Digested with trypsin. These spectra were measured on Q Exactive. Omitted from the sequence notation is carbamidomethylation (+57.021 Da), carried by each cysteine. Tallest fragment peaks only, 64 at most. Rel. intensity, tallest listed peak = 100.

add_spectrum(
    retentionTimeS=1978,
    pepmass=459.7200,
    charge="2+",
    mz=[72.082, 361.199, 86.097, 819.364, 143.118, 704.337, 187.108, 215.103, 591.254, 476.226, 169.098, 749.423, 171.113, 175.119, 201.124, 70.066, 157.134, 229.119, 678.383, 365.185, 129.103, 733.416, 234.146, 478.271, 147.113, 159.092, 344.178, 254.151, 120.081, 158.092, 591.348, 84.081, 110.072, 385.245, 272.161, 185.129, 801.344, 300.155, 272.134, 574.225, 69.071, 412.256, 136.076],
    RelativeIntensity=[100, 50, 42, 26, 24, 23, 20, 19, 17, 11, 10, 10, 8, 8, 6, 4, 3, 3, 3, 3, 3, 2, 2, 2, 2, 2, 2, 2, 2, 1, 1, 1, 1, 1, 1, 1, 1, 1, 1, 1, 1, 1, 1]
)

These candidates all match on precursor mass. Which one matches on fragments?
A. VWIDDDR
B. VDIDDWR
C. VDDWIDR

Candidate B, VDIDDWR.

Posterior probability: 99%
Fragment assignments: Imm-V (72.082) | Imm-L/I (86.097) | y_1-17 (158.092) | Imm-W (159.092) | y_1 (175.119) | a_2 (187.108) | internal-DI-28 (201.124) | b_2 (215.103) | internal-DI (229.119) | y_2 (361.199) | y_3 (476.226) | y_4-17 (574.225) | y_4 (591.254) | y_5 (704.337) | y_6 (819.364)
Further peaks fit a co-eluting peptide: AVASILMSK/2 at m/z 460.27, with y_1 (147.113) | b_2 (171.113) | y_2 (234.146) | y_3 (365.185) | y_4 (478.271) | y_5 (591.348) | y_6 (678.383) | y_7 (749.423)